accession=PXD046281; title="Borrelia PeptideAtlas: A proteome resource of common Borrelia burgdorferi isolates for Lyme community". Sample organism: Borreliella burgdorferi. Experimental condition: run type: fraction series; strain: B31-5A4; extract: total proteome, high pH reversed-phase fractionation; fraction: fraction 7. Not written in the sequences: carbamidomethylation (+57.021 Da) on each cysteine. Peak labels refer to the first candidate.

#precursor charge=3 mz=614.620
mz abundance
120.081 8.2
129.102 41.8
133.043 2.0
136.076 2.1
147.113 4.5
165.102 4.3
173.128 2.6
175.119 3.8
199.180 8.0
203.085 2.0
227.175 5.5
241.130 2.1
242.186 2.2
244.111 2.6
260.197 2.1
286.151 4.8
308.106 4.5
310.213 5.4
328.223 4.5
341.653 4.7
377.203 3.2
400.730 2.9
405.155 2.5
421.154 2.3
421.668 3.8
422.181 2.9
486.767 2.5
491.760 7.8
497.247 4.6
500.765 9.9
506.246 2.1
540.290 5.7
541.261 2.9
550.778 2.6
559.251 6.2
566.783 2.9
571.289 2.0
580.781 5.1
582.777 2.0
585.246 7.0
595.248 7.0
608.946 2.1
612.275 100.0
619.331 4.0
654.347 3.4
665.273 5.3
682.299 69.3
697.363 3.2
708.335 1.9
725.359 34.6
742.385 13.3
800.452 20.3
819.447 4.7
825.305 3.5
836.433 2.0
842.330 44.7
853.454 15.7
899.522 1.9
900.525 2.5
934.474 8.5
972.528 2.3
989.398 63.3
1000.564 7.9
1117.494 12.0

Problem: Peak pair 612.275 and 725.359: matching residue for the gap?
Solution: That is a gap of 113.084, so it matches leucine or isoleucine (L/I) (residue mass 113.084).

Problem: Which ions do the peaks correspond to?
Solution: y1 (175.119) | y3 (422.181) | y4 (585.246) | y5 (682.299) | y5++ (341.653) | y6 (842.330) | y6++ (421.668) | y7 (989.398) | y8 (1117.494) | y8++ (559.251) | b2 (286.151) | b4 (497.247) | b5 (612.275) | b6 (725.359) | b7 (853.454) | b8++ (500.765) | b9++ (580.781) | y3-NH3 (405.155) | y3-NH3++ (203.085) | y5-NH3 (665.273) | y6-NH3 (825.305) | b5-NH3 (595.248) | b6-NH3 (708.335) | b7-NH3 (836.433) | b8-H2O++ (491.760) | a6 (697.363) | precursor-NH3+++ (608.946) | internal IK (242.186) | internal FC (308.106) | internal CPY (421.154) | imm F (120.081) | imm C(cam) (133.043) | imm Y (136.076)

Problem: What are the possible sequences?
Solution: REPNDIKFCPYCSR
ID confidence: 99%
Could also be: none close

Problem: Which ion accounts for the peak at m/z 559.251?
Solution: m/z 559.251 corresponds to y8++, i.e. the last 8 residues (KFCPYCSR), charge 2+.

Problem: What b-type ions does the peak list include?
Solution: b2, b4, b5, b6, b7, b8 and b9.

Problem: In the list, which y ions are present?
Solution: y1, y3, y4, y5, y6, y7 and y8.